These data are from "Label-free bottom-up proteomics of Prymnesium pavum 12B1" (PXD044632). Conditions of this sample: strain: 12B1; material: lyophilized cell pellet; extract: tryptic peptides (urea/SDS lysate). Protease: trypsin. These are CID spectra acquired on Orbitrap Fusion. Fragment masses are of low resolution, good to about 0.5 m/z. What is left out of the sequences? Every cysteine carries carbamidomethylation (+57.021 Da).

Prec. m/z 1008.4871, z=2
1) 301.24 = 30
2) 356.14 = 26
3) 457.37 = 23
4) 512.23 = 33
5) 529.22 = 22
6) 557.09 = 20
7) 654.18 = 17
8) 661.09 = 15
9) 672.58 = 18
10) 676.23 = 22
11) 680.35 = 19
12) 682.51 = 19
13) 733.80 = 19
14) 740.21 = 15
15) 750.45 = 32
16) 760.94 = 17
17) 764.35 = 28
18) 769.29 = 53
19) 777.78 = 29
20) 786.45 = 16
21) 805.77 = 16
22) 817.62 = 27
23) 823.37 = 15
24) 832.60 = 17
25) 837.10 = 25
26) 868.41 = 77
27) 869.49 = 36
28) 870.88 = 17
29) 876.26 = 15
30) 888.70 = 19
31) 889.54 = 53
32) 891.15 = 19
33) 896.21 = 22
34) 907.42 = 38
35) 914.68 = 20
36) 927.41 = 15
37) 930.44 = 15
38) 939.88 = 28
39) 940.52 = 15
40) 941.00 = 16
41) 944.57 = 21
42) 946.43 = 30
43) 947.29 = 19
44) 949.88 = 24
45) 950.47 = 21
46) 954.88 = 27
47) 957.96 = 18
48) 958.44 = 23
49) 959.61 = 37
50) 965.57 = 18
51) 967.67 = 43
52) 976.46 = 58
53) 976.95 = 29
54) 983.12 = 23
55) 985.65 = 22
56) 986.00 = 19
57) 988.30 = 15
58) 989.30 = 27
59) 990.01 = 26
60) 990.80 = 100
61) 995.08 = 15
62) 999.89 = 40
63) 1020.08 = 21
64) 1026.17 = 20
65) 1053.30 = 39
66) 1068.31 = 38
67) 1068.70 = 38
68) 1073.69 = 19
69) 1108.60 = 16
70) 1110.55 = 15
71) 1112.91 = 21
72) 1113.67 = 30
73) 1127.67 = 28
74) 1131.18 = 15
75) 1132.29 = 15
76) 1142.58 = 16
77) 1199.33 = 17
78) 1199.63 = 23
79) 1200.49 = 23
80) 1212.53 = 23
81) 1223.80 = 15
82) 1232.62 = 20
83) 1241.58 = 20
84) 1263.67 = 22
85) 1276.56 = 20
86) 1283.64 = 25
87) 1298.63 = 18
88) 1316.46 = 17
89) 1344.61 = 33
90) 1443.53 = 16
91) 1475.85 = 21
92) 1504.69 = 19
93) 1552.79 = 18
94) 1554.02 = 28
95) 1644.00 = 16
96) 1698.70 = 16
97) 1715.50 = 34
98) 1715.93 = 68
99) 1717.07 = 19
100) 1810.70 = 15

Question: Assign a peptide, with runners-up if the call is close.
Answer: TGTLTTNQMTVVSM[Oxidation]AYPGK
Match confidence: high

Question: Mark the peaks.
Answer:
  301.24 y_3
  682.51 y_6
  769.29 y_7
  868.41 y_8
  967.67 y_9
  1068.31 y_10
  1199.63 y_11
  957.96 y_18(2+)
  817.62 b_8
  1552.79 b_15
  1715.93 b_16
  950.47 y_9-NH3
  930.44 b_9-H2O
  1698.70 b_16-NH3
  999.89 precursor-H2O(2+)
  869.49 y_8 isotope
  1717.07 b_16 isotope

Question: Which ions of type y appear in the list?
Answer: y3, y6, y7, y8, y9, y10, y11 and y18.